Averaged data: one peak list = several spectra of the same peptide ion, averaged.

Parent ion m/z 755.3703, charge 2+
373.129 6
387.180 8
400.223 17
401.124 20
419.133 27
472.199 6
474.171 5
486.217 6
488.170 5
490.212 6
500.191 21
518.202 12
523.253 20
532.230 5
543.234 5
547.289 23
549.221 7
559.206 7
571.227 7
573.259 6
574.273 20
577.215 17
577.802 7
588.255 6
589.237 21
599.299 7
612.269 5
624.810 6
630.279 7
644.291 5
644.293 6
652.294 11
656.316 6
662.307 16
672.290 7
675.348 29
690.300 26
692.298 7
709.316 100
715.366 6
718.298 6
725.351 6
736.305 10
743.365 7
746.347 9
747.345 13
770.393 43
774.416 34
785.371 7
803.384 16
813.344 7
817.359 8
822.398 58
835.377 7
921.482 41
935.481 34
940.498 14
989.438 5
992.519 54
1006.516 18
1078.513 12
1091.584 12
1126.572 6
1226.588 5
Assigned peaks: y3 at 400.223 | y4 at 547.289 | y5 at 675.348 | y6 at 774.416 | y7 at 921.482 | y8 at 992.519 | y9 at 1091.584 | b4 at 419.133 | b5 at 518.202 | b6 at 589.237 | b7 at 736.305 | b8 at 835.377 | b4-H2O at 401.124 | b5-H2O at 500.191 | b6-H2O at 571.227 | b7-H2O at 718.298 | b8-H2O at 817.359 | a5 at 490.212 | precursor-H2O++ at 746.347 | internal-DTVA at 387.180
Hits:
1. DSDTVAFVQFPQR, almost certain
Elemental formula: C67H100N18O22; Explained intensity: 39%

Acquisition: In terms of species, the sample is from Zea mays. Fragmentation = CID.